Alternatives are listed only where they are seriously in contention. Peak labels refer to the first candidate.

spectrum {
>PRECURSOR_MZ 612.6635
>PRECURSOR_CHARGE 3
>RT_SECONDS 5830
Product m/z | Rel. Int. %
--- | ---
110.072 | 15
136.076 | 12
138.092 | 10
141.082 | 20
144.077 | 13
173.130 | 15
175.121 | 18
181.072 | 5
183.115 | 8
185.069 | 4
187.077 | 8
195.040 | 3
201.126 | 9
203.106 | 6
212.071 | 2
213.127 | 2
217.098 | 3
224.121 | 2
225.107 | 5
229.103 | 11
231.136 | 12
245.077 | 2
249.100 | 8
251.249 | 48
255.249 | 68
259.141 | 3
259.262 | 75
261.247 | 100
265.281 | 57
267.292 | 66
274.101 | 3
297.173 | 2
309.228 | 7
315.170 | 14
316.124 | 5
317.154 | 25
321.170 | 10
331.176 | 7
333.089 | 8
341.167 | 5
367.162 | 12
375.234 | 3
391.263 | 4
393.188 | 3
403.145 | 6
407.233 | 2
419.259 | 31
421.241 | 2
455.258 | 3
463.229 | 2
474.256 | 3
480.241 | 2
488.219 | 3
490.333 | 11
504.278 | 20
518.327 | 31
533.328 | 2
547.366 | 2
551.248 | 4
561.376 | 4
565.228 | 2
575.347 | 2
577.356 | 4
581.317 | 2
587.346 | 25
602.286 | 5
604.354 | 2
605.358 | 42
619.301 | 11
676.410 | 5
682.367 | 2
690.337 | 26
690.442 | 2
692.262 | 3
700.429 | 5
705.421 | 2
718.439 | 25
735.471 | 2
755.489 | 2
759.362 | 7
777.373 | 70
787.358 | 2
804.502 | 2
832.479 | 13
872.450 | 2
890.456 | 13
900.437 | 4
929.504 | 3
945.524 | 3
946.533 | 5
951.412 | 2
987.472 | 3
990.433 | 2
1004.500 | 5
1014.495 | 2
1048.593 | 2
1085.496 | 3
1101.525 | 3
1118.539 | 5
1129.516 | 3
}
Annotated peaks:
175.121	y1
259.141	y2-NH3
274.101	int(SAD)
375.234	y3
391.263	a1
403.145	int(SADE)
419.259	b1
455.258	int(LNNL)
490.333	a2
504.278	y4
518.327	b2
577.356	a3
587.346	b3-H2O
602.286	y5-NH3
605.358	b3
619.301	y5
690.337	y6
690.442	a4
700.429	b4-H2O
718.439	b4
759.362	y7-H2O
777.373	y7
832.479	b5
872.450	y8-H2O
890.456	y8
929.504	b6-NH3
946.533	b6
987.472	y9-NH3
1004.500	y9
1101.525	y10-NH3
1118.539	y10
Peptide call: (tmtpro)-NVSLNNLSADEVTR
Posterior probability: 99%
Mods: a TMTpro tag on the N-terminus; Formula: C70[13C]7H131N21[15N]2O28; Calculated monoisotopic mass: 1834.9709 Da; Error: -1.2 ppm; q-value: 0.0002; Protein: NADH dehydrogenase [ubiquinone] 1 alpha subcomplex subunit 2 (Ndufa2, G3I592); Residues: 76-89; Species: Cricetulus griseus; Observed mass: 1834.969 Da; Order not shown by the fragments: V12-T13

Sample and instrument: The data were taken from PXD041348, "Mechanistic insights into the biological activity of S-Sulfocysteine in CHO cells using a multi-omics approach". The specimen is from Cricetulus griseus. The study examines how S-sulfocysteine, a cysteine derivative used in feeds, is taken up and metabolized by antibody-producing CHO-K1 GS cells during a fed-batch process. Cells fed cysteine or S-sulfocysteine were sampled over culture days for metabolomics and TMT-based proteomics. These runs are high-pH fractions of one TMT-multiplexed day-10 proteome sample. The sample: run type: fraction series; strain: CHO-K1 GS; material: cells; extract: tryptic peptides, high pH reversed-phase fraction; fraction: fraction 2. Protease used: trypsin. Instrument used: timsTOF Pro.